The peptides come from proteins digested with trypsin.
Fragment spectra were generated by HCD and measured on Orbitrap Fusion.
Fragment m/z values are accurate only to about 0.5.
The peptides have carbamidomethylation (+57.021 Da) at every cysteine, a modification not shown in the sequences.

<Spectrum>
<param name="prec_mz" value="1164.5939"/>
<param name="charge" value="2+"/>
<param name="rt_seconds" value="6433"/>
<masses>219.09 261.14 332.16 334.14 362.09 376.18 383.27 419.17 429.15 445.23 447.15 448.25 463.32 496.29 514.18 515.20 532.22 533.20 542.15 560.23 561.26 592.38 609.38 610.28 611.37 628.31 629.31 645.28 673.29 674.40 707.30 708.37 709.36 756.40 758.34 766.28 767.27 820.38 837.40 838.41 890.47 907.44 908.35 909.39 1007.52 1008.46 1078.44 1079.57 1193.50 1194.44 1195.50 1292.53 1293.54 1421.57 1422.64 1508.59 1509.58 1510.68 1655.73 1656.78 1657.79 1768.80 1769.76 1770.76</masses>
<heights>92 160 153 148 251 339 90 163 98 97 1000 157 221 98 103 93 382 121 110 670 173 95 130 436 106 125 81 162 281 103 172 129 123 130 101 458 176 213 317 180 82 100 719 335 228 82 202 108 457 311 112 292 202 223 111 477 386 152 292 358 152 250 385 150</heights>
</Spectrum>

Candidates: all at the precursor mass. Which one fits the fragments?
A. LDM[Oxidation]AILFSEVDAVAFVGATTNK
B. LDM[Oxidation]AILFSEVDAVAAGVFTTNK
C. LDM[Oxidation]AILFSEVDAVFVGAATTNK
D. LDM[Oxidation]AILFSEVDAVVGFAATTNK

Final answer: B, LDM[Oxidation]AILFSEVDAVAAGVFTTNK. How many b and y ions does each candidate match? 19 for A, 22 for B, 18 for C and 18 for D.

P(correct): 99%
Peak identities: y2 261.14, y3 362.09, b3 376.18, a4 419.17, b4-H2O 429.15, y4-H2O 445.23, b4 447.15, b4 M+1 448.25, y4 463.32, a5 532.22, b5-H2O 542.15, b5 560.23, b5 M+1 561.26, y5 610.28, y5 M+1 611.37, a6 645.28, b6 673.29, b6 M+1 674.40, y7 766.28, y7 M+1 767.27, b7 820.38, y8 837.40, y8 M+1 838.41, b8 907.44, y9 908.35, y9 M+1 909.39, y10 1007.52, y11 1078.44, y11 M+1 1079.57, y12 1193.50, y12 M+1 1194.44, y13 1292.53, y13 M+1 1293.54, y14 1421.57, y14 M+1 1422.64, y15 1508.59, y15 M+1 1509.58, y16 1655.73, y16 M+1 1656.78, y17 1768.80